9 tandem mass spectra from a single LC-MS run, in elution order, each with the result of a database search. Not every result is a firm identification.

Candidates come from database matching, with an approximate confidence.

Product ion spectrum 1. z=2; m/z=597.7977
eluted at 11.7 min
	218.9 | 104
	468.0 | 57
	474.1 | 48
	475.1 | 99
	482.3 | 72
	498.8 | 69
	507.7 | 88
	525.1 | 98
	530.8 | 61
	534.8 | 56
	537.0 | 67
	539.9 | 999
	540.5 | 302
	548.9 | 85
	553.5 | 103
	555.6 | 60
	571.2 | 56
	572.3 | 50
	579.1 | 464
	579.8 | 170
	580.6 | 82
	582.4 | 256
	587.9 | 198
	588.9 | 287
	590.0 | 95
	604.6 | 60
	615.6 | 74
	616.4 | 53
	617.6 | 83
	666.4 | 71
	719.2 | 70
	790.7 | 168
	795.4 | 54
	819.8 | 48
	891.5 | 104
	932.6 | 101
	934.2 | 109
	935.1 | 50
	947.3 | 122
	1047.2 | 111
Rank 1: DMGTGKEQSIK selected as M+1
Confidence in the match: 98%
Modified residues: none | Protein match: Chaperone protein DnaK (dnaK, A0ABQ0E4B6) | Taxon: Desulfovibrio falkowii | Precursor neutral mass: 1193.581 Da (M+1 peak)
Labelled peaks: y4 475.1, y9 947.3, y9++ 474.1, y10++ 539.9, b7 719.2, b9 934.2, b10 1047.2, y10-H2O++ 530.8, a2 218.9, parent-H2O++ 587.9, b9 M+1 935.1

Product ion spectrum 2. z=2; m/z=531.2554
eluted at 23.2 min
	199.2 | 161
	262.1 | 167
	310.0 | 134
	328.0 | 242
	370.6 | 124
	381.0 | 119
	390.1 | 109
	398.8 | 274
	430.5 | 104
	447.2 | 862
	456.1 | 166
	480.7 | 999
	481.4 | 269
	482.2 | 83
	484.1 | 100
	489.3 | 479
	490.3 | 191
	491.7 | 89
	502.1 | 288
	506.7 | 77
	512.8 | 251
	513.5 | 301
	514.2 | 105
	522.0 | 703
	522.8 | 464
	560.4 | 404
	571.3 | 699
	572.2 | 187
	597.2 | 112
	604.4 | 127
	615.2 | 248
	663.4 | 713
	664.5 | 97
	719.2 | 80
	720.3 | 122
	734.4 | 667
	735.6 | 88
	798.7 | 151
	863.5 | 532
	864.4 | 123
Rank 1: TPEACLGQSR
Confidence in the match: 99%
Modified residues: none | Precursor neutral mass: 1060.496 Da
Labelled peaks: y2 262.1, y3 390.1, y4 447.2, y5 560.4, y6 663.4, y7 734.4, y8 863.5, y9++ 480.7, b2 199.2, b3 328.0, b5 502.1, b6 615.2, b3-H2O 310.0, b5-H2O 484.1, b6-H2O 597.2, parent-H2O++ 522.0, y6 M+1 664.5, y7 M+1 735.6, y8 M+1 864.4

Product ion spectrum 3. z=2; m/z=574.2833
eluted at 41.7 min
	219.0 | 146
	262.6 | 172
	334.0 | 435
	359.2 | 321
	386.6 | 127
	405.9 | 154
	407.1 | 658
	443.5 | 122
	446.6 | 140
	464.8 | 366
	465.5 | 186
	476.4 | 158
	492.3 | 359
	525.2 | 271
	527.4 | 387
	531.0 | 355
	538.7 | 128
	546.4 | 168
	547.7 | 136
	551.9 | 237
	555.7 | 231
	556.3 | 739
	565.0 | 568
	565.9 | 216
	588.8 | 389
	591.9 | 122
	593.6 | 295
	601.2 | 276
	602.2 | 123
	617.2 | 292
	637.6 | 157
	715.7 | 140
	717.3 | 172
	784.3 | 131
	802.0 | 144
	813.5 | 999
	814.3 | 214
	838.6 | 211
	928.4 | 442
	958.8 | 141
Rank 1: AFDPVAADNAR selected as M+1
Confidence in the match: 99%
Modified residues: none | Protein match: UDP-glucose 6-dehydrogenase (Defa_12430, A0ABQ0E7N0) | Taxon: Desulfovibrio falkowii | Precursor neutral mass: 1146.552 Da (M+1 peak)
Labelled peaks: y5 546.4, y6 617.2, y8 813.5, y8++ 407.1, y9 928.4, y9++ 464.8, b2 219.0, b3 334.0, b6 601.2, parent-H2O++ 565.0, b6 M+1 602.2

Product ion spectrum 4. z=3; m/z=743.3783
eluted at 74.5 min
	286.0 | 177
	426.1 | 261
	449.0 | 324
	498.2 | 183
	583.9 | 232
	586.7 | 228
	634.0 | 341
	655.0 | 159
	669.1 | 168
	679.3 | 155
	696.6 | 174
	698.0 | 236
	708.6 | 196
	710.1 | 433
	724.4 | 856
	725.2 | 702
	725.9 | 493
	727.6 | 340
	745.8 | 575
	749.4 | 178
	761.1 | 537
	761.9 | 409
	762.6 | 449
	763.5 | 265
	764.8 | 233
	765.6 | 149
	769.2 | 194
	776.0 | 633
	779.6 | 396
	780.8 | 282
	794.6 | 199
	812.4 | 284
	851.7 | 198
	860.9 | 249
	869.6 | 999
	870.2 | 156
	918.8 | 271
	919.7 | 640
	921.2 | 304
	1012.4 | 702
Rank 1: GM(+15.99)DAVDTGQPIMVPVGKPSVGR selected as M+1
Confidence in the match: 75%
Lower-ranked matches: GM(+15.99)DAVDTGQ(+0.98)PIMVPVGKPSVGR (confidence 15%)
The extra dalton could be deamidation or an isotope peak.
Protein match: ATP synthase subunit beta (atpD, A0ABQ0ECE4) | Taxon: Desulfovibrio falkowii | Precursor neutral mass: 2227.113 Da (M+1 peak)
Labelled peaks under the best match: y9++ 449.0, y13++ 669.1, y16++ 812.4, y17++ 869.6, y20++ 1012.4, b15++ 764.8, y5-NH3 or y10++ 498.2

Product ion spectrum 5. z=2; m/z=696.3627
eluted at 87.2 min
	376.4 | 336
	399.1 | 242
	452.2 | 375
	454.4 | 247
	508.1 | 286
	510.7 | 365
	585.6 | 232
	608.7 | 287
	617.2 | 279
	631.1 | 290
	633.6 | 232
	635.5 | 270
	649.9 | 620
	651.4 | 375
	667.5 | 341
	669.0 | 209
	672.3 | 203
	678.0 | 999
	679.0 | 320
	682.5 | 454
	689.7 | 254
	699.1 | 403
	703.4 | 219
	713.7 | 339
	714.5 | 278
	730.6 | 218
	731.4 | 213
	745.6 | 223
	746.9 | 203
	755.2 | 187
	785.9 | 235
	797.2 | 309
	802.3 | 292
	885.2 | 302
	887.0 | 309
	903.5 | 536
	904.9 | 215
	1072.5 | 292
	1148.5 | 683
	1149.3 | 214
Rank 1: LENMTLAELGTAK selected as M+1
Confidence in the match: 90%
Lower-ranked matches: LEN(+0.98)MTLAELGTAK (confidence 10%)
The extra dalton could be deamidation or an isotope peak.
Modified residues: none | Protein match: Chaperonin GroEL (groL, A0ABQ0E6C8) | Taxon: Desulfovibrio falkowii | Precursor neutral mass: 1390.711 Da (M+1 peak)
Labelled peaks under the best match: y4 376.4, y8 802.3, y9 903.5, y9++ 452.2, y11 1148.5, b10 1072.5, y7-NH3 672.3, y11 M+1 1149.3

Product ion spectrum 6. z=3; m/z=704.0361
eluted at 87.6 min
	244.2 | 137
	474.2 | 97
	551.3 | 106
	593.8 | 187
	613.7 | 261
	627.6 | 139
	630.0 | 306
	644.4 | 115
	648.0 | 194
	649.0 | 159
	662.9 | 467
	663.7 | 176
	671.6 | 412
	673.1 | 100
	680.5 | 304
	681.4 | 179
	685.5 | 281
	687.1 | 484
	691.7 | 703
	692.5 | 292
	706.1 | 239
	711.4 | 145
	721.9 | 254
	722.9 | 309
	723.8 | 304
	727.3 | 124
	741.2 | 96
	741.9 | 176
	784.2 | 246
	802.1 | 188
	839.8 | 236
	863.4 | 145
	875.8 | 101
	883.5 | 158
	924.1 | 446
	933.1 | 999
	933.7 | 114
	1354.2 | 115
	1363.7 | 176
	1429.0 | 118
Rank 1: DDKGVPSAAEAALVGTPVADPK selected as M+2
Confidence in the match: 90%
Modified residues: none | Protein match: Nickel-dependent hydrogenase large subunit (Defa_13760, A0ABQ0E852) | Taxon: Desulfovibrio falkowii | Precursor neutral mass: 2109.086 Da (M+2 peak)
Labelled peaks: y2 244.2, y7 727.3, y8 784.2, y9 883.5, b13++ 613.7, b14++ 662.9, b15++ 691.7, b16++ 741.9, b18++ 839.8, b20++ 933.1, b15-H2O 1363.7, b20-H2O++ 924.1, y19++ or b19++ 875.8

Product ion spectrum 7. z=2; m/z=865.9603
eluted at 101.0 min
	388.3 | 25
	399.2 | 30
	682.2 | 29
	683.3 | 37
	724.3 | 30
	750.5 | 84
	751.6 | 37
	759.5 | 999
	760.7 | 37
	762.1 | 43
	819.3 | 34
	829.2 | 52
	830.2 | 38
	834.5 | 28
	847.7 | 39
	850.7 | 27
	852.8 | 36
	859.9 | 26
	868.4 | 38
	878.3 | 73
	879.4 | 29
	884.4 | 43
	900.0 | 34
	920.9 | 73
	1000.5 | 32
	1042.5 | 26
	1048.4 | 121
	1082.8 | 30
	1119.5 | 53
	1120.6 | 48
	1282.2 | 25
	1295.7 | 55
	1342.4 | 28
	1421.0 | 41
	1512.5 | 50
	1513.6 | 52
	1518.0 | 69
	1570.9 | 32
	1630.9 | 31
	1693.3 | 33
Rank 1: LVPSDVAGLNNFDAVAK selected as M+1
Confidence in the match: 90%
Modified residues: none | Protein match: Aldehyde ferredoxin oxidoreductase C-terminal domain-containing protein (Defa_04250, A0ABQ0E5E6) | Taxon: Desulfovibrio falkowii | Precursor neutral mass: 1729.906 Da (M+1 peak)
Labelled peaks: y4 388.3, y8 878.3, y10 1048.4, y11 1119.5, y15++ 759.5, b7 682.2, b13 1342.4, b15 1512.5, y15-H2O++ 750.5, b9-H2O 834.5, y8 M+1 879.4, b15 M+1 1513.6

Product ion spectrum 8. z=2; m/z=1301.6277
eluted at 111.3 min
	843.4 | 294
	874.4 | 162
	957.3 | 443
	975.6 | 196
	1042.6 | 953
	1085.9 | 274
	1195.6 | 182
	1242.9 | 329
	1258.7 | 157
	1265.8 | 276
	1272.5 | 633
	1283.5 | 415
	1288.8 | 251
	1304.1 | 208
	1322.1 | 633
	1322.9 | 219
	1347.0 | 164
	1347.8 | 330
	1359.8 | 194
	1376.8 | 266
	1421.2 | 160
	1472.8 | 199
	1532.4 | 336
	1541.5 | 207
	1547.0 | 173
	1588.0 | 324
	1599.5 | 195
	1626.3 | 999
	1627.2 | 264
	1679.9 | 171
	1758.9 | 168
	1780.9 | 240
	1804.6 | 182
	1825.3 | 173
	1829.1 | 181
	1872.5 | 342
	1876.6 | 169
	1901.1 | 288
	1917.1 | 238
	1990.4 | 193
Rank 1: IVSMSPSATTPGLTEDGNNPYFFR selected as M+1
Confidence in the match: 99%
Modified residues: none | Protein match: Branched-chain amino acid ABC transporter substrate-binding protein (Defa_08580, A0ABQ0E7C3) | Taxon: Desulfovibrio falkowii | Precursor neutral mass: 2601.241 Da (M+1 peak)
Labelled peaks: y6 843.4, y7 957.3, y10 1258.7, y11 1359.8, y16 1829.1, y19++ 1042.6, b9 874.4, b10 975.6, b13 1242.9, b16 1588.0, b18 1758.9, y12 or b15 1472.8

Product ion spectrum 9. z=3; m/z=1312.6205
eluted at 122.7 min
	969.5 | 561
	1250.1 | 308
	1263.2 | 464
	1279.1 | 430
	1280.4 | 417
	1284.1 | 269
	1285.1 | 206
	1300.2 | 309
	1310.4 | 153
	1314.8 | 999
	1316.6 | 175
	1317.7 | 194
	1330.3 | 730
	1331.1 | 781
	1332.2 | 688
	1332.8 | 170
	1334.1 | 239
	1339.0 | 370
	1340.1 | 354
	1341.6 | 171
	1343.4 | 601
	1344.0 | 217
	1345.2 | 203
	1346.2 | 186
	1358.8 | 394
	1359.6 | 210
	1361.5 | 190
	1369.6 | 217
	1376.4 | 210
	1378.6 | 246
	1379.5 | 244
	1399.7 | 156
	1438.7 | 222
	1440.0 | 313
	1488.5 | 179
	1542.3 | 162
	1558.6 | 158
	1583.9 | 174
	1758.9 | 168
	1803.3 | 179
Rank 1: none found
Precursor neutral mass: 3934.840 Da

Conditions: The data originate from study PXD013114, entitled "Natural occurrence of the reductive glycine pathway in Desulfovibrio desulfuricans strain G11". The biological material was derived from Desulfovibrio falkowii. Sample conditions: strain: G11 (DSM 7057); material: cells; medium: heterotrophic (acetate/H2/CO2/sulphate); time: late exponential phase. Digestion protease: trypsin. How were the spectra acquired? On LTQ Orbitrap, using CID. Low-resolution MS/MS; allow 0.5 m/z on fragment masses.